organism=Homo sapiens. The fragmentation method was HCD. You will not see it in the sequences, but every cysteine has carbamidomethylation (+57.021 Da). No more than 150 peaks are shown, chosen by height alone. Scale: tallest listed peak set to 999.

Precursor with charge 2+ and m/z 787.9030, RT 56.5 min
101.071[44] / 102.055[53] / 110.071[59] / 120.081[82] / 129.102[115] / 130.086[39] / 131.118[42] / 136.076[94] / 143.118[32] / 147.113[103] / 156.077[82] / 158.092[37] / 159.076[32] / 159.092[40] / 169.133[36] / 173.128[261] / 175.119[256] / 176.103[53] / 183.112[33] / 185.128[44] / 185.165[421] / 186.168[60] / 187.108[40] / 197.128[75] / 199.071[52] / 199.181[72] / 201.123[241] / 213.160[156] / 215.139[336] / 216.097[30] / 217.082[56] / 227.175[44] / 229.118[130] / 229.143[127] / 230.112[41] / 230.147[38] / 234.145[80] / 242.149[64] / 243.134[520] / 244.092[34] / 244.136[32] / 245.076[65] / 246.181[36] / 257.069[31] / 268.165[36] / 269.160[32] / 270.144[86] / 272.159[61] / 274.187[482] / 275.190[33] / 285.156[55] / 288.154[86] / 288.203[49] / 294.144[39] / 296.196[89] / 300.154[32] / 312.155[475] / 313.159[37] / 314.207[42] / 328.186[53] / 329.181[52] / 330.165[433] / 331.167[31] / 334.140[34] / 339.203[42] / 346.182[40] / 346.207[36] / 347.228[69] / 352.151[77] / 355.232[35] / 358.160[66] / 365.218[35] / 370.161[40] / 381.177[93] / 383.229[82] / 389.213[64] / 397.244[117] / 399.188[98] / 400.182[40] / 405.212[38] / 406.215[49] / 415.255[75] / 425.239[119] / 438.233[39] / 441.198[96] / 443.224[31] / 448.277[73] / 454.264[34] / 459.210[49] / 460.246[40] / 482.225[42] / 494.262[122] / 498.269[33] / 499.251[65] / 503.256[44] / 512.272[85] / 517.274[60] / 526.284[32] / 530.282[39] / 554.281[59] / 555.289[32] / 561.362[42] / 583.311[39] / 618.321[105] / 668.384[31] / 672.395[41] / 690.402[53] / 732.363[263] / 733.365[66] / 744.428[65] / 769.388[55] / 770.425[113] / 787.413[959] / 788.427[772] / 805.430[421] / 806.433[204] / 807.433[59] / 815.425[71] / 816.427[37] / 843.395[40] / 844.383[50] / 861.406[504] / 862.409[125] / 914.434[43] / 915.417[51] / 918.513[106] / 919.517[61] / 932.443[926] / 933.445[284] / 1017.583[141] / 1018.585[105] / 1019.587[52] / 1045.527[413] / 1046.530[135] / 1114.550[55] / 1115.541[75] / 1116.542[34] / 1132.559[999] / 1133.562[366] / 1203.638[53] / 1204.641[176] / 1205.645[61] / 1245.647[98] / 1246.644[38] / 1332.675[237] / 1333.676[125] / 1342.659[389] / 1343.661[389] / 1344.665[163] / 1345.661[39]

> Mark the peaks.
Imm-Q at 101.071; Imm-E at 102.055; y1-NH3 at 158.092; int(SI-CO) at 173.128; y1 at 175.119; int(SI-H2O) at 183.112; int(LA) at 185.128; int(ES-H2O) at 199.071; int(SI) at 201.123; a2 at 215.139; int(NT) at 216.097; int(ES) at 217.082; int(TQ) at 230.112; b2 at 243.134; int(EN) at 244.092; b2 13C at 244.136; int(SIS-H2O) at 270.144; int(SLA) at 272.159; y2 at 274.187; y2 13C at 275.190; int(SIS) at 288.154; int(ISL-H2O) at 296.196; b3-H2O at 312.155; b3-H2O 13C at 313.159; int(ISL) at 314.207; b3 at 330.165; b3 13C at 331.167; y3 at 389.213; b4-H2O at 425.239; b5-H2O at 512.272; y4 at 517.274; b5 at 530.282; y5 at 618.321; y6 at 732.363; y6 13C at 733.365; y7-H2O at 843.395; y7-NH3 at 844.383; y7 at 861.406; y7 13C at 862.409; y8-H2O at 914.434; y8-NH3 at 915.417; y8 at 932.443; y8 13C at 933.445; y9 at 1045.527; y9 13C at 1046.530; y10-H2O at 1114.550; y10-NH3 at 1115.541; y10-NH3 13C at 1116.542; y10 at 1132.559; y10 13C at 1133.562; y11 at 1245.647; y11 13C at 1246.644; y12 at 1332.675; y12 13C at 1333.676

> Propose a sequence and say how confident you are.
1. LESISLAENTQDVR (firm, 99%)

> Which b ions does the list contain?
b2, b3 and b5.

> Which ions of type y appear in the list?
y1, y2, y3, y4, y5, y6, y7, y8, y9, y10, y11 and y12.

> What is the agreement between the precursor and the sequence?
m/z (calc) = 787.9047; error = -2.1 ppm.